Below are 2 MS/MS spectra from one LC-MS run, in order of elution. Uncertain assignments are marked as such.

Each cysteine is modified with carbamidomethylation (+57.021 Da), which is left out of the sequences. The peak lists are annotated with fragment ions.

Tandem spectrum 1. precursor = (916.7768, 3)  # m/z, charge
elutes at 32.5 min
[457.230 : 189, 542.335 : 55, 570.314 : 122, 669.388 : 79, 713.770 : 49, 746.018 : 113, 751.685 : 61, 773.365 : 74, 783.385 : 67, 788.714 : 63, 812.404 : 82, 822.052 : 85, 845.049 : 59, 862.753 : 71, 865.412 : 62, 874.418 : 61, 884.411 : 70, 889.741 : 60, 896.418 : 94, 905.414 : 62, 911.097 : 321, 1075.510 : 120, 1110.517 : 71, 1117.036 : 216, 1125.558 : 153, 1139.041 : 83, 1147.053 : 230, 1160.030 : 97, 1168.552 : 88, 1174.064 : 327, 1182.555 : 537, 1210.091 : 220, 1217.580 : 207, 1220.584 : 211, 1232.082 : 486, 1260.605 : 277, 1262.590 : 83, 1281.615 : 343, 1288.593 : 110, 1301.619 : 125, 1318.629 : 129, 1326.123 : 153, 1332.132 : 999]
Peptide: no reliable match

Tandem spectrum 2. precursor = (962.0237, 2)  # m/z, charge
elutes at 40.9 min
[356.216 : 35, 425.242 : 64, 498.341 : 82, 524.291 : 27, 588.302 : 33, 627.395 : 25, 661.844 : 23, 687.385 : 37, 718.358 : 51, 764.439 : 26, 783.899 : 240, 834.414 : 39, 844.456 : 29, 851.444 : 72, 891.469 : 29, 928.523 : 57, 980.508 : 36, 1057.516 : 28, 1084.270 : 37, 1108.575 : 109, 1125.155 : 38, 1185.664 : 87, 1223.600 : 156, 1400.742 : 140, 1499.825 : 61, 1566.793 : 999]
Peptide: not identified

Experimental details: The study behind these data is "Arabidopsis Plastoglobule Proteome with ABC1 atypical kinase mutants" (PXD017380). Sample organism: Arabidopsis thaliana. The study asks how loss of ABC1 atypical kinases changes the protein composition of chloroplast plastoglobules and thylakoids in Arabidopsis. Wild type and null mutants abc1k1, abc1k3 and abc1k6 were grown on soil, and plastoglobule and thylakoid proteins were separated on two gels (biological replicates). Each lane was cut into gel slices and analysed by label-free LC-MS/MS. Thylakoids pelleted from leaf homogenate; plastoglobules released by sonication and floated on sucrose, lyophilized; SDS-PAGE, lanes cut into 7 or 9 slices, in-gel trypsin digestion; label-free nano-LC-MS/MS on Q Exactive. Sample details: strain: Col-0; time: 2.5 weeks growth; medium: soil, 16 hour photoperiod. Proteolysis: trypsin. Recorded on Q Exactive.